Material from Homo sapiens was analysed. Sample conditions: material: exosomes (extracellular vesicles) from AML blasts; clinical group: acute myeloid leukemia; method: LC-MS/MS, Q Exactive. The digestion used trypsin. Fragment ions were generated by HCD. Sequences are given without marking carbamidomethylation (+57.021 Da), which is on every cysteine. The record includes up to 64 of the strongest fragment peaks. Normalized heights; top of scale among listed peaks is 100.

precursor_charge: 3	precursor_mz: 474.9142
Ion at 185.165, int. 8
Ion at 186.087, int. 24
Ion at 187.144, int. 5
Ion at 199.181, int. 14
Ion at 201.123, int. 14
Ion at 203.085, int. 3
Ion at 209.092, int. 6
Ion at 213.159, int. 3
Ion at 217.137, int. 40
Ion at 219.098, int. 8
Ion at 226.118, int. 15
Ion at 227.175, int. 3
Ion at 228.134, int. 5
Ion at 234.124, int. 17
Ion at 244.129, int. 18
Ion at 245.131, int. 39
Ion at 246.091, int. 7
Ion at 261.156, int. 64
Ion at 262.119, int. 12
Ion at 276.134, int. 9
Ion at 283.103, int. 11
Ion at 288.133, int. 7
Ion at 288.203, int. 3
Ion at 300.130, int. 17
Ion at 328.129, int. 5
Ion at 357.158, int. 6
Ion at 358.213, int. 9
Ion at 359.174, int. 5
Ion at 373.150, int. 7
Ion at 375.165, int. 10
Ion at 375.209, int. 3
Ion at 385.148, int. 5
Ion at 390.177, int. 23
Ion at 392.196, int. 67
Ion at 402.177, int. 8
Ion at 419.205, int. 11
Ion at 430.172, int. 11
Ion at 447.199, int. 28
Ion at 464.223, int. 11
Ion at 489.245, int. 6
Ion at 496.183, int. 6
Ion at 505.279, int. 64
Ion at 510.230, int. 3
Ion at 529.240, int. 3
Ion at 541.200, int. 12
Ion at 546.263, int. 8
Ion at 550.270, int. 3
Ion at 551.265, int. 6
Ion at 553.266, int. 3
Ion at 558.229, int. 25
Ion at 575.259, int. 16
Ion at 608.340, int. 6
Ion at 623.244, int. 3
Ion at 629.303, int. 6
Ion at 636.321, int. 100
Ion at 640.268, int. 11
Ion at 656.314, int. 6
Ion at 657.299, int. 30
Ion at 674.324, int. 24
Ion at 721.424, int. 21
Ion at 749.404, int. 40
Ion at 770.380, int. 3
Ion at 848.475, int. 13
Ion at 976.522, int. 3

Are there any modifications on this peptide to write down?
No, nothing to report.

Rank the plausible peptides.
1) GQNFQVLMIMNK, 0.99

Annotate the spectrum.
185.165	VL-28 internal
186.087	b2
213.159	VL internal
217.137	LM-28 internal
228.134	QV internal
234.124	NF-28 internal
244.129	y2-17
245.131	LM internal
246.091	MN internal
261.156	y2
262.119	NF internal
276.134	FQ internal
283.103	b3-17
300.130	b3
358.213	LMI internal
359.174	IMN internal
375.165	y3-17
375.209	y6(2+)
390.177	QNF internal
392.196	y3
419.205	a4
430.172	b4-17
447.199	b4
489.245	NFQV internal
505.279	y4
558.229	b5-17
575.259	b5
636.321	y5
656.314	b6-18
657.299	b6-17
674.324	b6
749.404	y6
770.380	b7-17
848.475	y7

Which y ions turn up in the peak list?
y2, y3, y4, y5, y6 and y7.

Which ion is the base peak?
The signal at m/z 636.321 corresponds to y5, namely the last 5 residues (MIMNK), charge 1+.

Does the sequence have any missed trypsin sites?
Missed sites: 0.